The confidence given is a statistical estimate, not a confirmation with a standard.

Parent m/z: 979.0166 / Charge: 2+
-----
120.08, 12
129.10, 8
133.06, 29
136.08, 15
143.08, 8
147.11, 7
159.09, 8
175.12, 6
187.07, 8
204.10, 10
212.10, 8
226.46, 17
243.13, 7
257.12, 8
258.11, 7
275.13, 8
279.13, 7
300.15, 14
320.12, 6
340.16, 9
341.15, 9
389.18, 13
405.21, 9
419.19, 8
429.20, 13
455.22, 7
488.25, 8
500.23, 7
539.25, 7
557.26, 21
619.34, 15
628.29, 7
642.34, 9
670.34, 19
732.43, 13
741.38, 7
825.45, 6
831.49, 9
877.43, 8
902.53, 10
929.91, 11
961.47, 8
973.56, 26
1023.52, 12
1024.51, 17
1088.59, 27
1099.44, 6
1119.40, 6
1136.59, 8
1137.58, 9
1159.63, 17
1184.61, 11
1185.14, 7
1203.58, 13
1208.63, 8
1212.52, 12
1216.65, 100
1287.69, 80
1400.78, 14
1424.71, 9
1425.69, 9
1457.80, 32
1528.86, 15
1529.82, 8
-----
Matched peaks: 175.12 -> y1 | 405.21 -> y3 | 619.34 -> y5 | 732.43 -> y6 | 831.49 -> y7 | 902.53 -> y8 | 973.56 -> y9 | 1088.59 -> y10 | 1159.63 -> y11 | 1216.65 -> y12 | 1287.69 -> y13 | 1400.78 -> y14 | 1457.80 -> y15 | 1528.86 -> y16 | 187.07 -> b2 | 300.15 -> b3 | 429.20 -> b4 | 500.23 -> b5 | 557.26 -> b6 | 670.34 -> b7 | 741.38 -> b8 | 539.25 -> b6-H2O | 642.34 -> a7 | 143.08 -> int AA | 243.13 -> int LE | 258.11 -> int EAG
Best match: ADLEAGLAGADAAVITLTER
Assignment confidence: confident
Modifications: none | Molecular formula: C83H141N23O31 | Calculated monoisotopic mass: 1956.0164 Da | Error: +1.2 ppm | Share of listed intensity explained: 58% | Stretches of unproven order: A1-D2, T16-L17, T18-E19

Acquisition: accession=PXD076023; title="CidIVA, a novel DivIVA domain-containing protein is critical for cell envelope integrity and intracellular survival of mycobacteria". Sample details: organism: Mycobacterium smegmatis; material: cell lysate immunoprecipitate; treatment: anti-FLAG pull-down; time: 12 h growth. Digestion protease: trypsin. Measured on orbitrap (HCD).